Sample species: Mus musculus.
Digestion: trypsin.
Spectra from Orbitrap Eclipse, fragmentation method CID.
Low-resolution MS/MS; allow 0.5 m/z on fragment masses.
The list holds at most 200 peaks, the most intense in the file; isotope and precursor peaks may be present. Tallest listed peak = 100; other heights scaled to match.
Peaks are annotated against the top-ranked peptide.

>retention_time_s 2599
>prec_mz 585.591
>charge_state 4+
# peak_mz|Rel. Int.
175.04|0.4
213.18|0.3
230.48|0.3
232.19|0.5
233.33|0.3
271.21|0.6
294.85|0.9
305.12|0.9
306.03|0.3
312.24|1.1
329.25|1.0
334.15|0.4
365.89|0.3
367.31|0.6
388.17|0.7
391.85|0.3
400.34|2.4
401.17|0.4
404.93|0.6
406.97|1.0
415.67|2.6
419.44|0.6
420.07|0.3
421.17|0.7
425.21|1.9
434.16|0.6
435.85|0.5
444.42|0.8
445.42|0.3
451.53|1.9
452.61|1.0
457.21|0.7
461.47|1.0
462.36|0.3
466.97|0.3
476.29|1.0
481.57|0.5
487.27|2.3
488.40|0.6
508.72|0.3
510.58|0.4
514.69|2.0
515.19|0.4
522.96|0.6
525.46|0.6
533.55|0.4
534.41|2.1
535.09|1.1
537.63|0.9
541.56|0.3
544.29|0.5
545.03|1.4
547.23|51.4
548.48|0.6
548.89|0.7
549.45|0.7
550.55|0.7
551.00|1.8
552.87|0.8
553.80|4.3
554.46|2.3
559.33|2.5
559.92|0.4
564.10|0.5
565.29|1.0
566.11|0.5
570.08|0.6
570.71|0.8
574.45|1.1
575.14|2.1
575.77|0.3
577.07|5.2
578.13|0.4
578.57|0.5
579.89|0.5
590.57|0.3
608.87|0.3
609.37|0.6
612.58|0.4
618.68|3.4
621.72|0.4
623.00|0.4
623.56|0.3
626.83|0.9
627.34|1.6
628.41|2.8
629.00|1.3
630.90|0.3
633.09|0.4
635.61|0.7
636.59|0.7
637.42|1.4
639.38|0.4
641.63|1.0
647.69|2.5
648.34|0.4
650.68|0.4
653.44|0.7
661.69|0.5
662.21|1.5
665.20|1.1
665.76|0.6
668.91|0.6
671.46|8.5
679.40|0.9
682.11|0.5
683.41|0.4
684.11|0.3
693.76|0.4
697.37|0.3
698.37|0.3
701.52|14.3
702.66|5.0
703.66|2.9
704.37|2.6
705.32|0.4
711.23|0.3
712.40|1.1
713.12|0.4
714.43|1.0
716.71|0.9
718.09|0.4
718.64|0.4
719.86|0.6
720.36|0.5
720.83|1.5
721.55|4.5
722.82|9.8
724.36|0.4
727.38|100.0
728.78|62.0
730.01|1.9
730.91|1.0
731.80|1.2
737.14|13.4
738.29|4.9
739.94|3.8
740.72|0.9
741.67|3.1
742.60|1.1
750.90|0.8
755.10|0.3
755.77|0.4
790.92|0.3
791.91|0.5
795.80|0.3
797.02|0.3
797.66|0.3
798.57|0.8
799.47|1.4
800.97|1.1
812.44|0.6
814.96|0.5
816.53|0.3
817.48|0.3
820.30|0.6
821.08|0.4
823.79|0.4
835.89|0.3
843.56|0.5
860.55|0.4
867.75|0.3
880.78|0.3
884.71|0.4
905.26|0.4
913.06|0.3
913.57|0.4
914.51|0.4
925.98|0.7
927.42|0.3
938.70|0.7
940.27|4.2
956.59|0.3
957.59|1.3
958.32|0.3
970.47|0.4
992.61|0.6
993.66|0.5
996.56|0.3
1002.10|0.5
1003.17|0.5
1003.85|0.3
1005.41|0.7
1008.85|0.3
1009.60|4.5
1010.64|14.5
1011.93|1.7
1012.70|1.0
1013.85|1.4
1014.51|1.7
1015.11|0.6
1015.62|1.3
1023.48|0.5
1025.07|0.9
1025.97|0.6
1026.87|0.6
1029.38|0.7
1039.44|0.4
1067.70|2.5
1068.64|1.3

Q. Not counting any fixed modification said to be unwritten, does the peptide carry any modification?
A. Yes, specifically a TMTpro tag on the N-terminus and a TMTpro tag on K6.

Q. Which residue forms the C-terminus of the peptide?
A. Arginine (R)

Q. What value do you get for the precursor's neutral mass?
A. In daltons, 2338.335, from (m/z − 1.00728) × 4.

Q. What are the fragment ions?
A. y5 at 487.27, y7 +LT at 701.52, y11 at 1067.70, y11^2 at 534.41, y16^2 at 940.27, b10^3 at 547.23, b14^3 at 671.46, b16^3 +PG at 722.82, y5 iso1 at 488.40, y7 iso1 at 702.66, y11 iso1 at 1068.64

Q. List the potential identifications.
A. (tmtpro)-RPPGQK(tmtpro)PGPDLTSAPGR, 0.95